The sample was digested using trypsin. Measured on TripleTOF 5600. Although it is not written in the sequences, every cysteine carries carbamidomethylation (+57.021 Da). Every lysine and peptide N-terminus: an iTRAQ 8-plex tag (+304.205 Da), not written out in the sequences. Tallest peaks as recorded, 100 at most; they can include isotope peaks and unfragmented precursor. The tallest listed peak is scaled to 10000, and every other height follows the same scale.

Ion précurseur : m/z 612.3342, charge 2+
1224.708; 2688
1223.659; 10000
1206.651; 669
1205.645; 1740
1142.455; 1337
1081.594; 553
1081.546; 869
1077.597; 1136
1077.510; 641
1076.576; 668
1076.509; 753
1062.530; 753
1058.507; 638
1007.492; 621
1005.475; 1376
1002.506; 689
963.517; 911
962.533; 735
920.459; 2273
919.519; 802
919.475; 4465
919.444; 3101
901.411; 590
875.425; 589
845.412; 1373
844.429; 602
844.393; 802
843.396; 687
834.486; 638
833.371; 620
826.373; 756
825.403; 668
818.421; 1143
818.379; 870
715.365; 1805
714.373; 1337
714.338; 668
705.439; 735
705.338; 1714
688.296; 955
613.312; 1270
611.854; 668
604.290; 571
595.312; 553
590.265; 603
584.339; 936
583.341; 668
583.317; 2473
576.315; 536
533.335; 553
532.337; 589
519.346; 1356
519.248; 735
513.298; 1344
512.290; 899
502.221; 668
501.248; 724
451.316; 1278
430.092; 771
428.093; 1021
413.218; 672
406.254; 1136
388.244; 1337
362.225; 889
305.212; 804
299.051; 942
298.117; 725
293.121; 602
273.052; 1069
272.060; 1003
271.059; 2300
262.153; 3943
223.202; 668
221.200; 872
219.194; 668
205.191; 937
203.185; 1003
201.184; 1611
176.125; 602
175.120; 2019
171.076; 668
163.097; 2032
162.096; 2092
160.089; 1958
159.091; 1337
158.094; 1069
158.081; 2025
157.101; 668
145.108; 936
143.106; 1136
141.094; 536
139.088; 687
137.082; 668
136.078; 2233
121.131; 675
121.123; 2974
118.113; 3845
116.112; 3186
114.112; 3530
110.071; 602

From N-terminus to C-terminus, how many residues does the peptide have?
Its length is 7 residues.

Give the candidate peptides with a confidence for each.
1. TIWQESR, probability 0.98

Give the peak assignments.
175.120: y1
262.153: y2
519.248: y4
705.338: y5
818.421: y6
406.254: b1
519.346: b2
705.439: b3
962.533: b5
158.094: y1-NH3
501.248: y4-H2O
502.221: y4-NH3
688.296: y5-NH3
159.091: imm(W)
305.212: whole tag
114.112: tag reporter
116.112: tag reporter
118.113: tag reporter